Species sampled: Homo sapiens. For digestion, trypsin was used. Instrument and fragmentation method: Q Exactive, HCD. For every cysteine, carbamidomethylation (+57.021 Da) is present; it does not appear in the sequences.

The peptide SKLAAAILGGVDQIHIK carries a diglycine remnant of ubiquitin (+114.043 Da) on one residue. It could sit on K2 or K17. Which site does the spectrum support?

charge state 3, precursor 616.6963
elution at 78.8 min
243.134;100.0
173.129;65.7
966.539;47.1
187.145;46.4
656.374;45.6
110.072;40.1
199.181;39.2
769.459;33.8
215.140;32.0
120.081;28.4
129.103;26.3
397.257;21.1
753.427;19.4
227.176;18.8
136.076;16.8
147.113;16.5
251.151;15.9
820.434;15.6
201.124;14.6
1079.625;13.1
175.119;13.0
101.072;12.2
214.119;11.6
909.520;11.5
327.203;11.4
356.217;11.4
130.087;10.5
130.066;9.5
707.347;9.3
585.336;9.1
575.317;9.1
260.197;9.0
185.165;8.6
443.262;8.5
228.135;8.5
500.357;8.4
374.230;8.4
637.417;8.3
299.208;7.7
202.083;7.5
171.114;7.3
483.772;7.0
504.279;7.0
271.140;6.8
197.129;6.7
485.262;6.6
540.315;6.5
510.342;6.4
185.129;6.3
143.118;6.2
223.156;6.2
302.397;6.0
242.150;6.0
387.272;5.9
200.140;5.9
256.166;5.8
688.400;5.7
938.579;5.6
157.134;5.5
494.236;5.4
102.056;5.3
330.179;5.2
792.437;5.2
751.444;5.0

It is on K2, making the peptide SK[GG]LAAAILGGVDQIHIK. On the basis of y3 at 397.257, b6 at 656.374 and b7 at 769.459, the site that fits is K2, not K17.

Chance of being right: 99%
Assigned peaks:
y9: 966.539
b6: 656.374
imm H: 110.072
b7: 769.459
y1-H2O: 129.103
y3: 397.257
y6: 753.427
y1: 147.113
y10: 1079.625
imm Q: 101.072
int(AAA): 214.119
y8: 909.520
int(LAAA): 327.203
y1-NH3: 130.087
b5: 585.336
y2: 260.197
b3: 443.262
int(LGG): 228.135
y9^2: 483.772
y10^2: 540.315
y4: 510.342
int(LAA): 256.166
int(DQIH): 494.236
b2: 330.179
b7-H2O: 751.444